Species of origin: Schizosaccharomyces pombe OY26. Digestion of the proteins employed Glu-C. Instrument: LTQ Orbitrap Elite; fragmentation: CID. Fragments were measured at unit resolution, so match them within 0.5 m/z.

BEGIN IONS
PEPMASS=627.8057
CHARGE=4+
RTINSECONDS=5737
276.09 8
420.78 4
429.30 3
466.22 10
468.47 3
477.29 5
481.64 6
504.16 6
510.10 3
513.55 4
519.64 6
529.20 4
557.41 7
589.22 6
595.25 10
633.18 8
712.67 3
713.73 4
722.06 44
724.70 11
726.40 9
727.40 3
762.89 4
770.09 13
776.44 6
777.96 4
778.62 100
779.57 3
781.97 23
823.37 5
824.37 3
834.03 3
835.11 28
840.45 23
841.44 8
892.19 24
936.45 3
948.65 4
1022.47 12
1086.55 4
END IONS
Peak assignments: 466.22: y4+, 726.40: y6+, 840.45: y7+, 420.78: y7++, 477.29: y8++, 722.06: b14++, 778.62: b15++, 835.11: b16++, 892.19: b17++, 948.65: b18++, 1022.47: b19++, 724.70: b20+++, 781.97: b22+++, 823.37: y7-NH3+, 936.45: y8-NH3+, 595.25: y5-H2O+ or b17+++, 824.37: y7-NH3+ iso1, 841.44: y7+ iso1
Possible sequences:
- TKGDVENHDSSTNGLINLFKN(+0.98)GF | high, 85%
- another sequence or form | very low, 15%
PTMs: deamidation on N21 | Monoisotopic mass: 2507.1928 Da | Mass error: +0.3 ppm | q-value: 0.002 | From protein: Glucose-6-phosphate isomerase (pgi1, P78917) | Organism: Schizosaccharomyces pombe | Stretches of unproven order: T1-G14, N21-G22